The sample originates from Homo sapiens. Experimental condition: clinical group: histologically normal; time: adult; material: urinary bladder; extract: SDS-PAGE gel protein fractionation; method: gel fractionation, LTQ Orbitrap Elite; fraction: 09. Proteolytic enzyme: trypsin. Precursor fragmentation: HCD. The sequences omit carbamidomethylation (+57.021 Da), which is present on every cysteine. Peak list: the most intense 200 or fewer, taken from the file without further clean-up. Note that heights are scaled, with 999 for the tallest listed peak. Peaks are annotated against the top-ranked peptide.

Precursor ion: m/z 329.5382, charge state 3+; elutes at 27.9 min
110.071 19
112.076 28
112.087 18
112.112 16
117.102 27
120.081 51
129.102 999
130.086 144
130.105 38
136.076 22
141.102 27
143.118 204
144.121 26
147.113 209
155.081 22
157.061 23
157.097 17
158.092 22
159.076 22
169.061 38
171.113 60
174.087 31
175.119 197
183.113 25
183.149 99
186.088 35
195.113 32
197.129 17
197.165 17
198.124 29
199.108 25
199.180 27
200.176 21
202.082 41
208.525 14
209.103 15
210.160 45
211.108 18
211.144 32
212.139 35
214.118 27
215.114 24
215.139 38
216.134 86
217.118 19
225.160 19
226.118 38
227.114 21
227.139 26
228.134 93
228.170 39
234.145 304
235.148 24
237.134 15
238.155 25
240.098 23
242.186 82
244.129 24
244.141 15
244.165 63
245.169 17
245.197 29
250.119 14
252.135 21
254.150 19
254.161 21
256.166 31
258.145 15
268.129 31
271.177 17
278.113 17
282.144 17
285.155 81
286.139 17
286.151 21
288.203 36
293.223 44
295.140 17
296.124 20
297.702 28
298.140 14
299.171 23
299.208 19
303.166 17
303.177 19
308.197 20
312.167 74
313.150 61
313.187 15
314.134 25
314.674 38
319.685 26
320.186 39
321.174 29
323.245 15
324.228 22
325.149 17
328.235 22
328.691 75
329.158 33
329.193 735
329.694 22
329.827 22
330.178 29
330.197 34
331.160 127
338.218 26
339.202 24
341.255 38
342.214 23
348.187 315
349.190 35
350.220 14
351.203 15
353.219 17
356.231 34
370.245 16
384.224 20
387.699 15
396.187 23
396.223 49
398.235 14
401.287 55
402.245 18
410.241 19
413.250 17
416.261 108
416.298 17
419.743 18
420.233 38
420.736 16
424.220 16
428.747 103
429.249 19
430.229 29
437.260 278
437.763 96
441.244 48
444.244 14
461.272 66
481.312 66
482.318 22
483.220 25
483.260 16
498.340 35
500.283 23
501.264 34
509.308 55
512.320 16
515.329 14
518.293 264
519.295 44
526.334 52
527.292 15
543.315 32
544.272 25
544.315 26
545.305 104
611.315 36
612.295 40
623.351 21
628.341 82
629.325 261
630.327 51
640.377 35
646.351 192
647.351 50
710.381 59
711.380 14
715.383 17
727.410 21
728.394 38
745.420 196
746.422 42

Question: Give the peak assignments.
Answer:
- 129.102: y1-H2O
- 130.086: y1-NH3
- 130.105: y1-H2O iso1
- 143.118: int GL-CO
- 144.121: int GL-CO iso1
- 147.113: y1
- 158.092: int QG-CO
- 171.113: int GL
- 174.087: int NS-CO
- 186.088: int QG
- 200.176: int KV-CO
- 202.082: int NS
- 216.134: y2-H2O
- 217.118: y2-NH3
- 225.160: b2-NH3
- 228.134: int VQ
- 228.170: int KV
- 234.145: y2
- 235.148: y2 iso1
- 242.186: b2
- 285.155: int VQG
- 299.171: int QGL
- 314.674: y6-H2O 2+
- 323.245: b3-H2O
- 324.228: b3-NH3
- 330.178: y3-H2O
- 331.160: y3-NH3
- 341.255: b3
- 348.187: y3
- 349.190: y3 iso1
- 356.231: int KVQ
- 413.250: int KVQG
- 428.747: y8-NH3 2+
- 429.249: y8-NH3 2+ iso1
- 437.260: y8 2+
- 437.763: y8 2+ iso1
- 444.244: y4-NH3
- 461.272: y4
- 498.340: a5
- 500.283: y5-H2O
- 501.264: y5-NH3
- 509.308: b5-NH3
- 518.293: y5
- 519.295: y5 iso1
- 526.334: b5
- 628.341: y6-H2O
- 629.325: y6-NH3
- 630.327: y6-NH3 iso1
- 646.351: y6
- 647.351: y6 iso1
- 727.410: y7-H2O
- 728.394: y7-NH3
- 745.420: y7
- 746.422: y7 iso1

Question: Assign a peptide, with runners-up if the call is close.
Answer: IKVQGLNSK [near certain, 99%]

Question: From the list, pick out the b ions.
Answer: b2, b3 and b5.

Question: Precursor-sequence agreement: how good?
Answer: Error in ppm: +0.7 (calculated m/z 329.5380).

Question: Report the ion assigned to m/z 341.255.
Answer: The ion observed at m/z 341.255 is b3. It represents the first 3 residues (IKV), charge 1+.

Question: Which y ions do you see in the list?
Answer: y1, y2, y3, y4, y5, y6, y7 and y8.